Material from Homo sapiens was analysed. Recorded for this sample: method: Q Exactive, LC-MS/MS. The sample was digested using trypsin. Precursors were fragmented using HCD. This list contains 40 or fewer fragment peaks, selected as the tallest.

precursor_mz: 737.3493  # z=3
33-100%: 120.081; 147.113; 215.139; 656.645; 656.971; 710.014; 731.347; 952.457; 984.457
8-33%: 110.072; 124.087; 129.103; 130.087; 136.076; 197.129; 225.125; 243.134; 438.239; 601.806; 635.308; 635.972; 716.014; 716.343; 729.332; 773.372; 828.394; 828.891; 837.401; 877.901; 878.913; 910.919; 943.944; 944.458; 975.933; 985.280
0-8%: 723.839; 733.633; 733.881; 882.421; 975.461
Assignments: 110.07 (immonium H) | 120.08 (immonium F) | 129.10 (y1-H2O) | 130.09 (y1-NH3) | 136.08 (immonium Y) | 147.11 (y1) | 215.14 (a2) | 225.13 (b2-H2O) | 243.13 (b2) | 438.24 (y3) | 601.81 (y9 2+) | 716.01 (prec-CH4SO 3+) | 716.34 (b11-H2O 2+) | 723.84 (y11 2+) | 731.35 (prec-H2O 3+) | 773.37 (y12 2+) | 828.39 (y13-H2O 2+) | 828.89 (y13-NH3 2+) | 837.40 (y13 2+) | 877.90 (b14-H2O 2+) | 910.92 (y14 2+) | 952.46 (y15-CH4SO 2+) | 975.93 (y15-NH3 2+) | 984.46 (y15 2+)
Proposed peptides:
- EIFM(+15.99)QVEDERRHADQYK | 99%
Calculated monoisotopic mass: 2209.0222 Da
Matched intensity: 71%
Backbone bonds with an ion: 8 of 16
Residues whose order the peaks leave open: E1-I2, E7-D8, E9-D14, Q15-Y16